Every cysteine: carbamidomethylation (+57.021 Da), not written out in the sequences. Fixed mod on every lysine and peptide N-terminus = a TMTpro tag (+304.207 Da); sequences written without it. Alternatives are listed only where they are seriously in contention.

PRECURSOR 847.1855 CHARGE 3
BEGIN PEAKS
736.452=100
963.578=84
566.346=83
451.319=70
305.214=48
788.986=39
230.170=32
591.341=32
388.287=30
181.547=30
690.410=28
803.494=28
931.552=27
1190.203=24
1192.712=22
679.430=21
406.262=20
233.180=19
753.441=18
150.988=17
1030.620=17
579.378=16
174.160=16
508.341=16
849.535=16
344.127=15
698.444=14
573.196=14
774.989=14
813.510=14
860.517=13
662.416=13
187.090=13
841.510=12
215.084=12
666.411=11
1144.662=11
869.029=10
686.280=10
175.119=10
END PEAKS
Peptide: TANVLGAVNKPLSSAGK
Confidence: secure, 99%
PTMs: only the fixed ones | Elemental formula: C94[13C]21H198N24[15N]6O32 | Explained intensity: 51% | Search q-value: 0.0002 | Protein match: Sister chromatid cohesion protein PDS5 homolog B (Pds5b, Q4VA53)
Matched peaks:
- 451.32: y1
- 508.34: y2
- 579.38: y3
- 666.41: y4
- 753.44: y5
- 963.58: y7
- 698.44: y8(2+)
- 869.03: y12(2+)
- 406.26: b1
- 591.34: b3
- 690.41: b4
- 803.49: b5
- 860.52: b6
- 931.55: b7
- 1030.62: b8
- 1144.66: b9
- 788.99: b10(2+)
- 662.42: a4
- 841.51: p-NH3(3+)
- 305.21: whole tag

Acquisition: Sample source (organism): Mus musculus. Experimental condition: material: cerebellum; tmt mix: wild type and Fmr1 knockout. The proteins were cleaved with trypsin. Precursors were fragmented using HCD; instrument: Orbitrap Eclipse.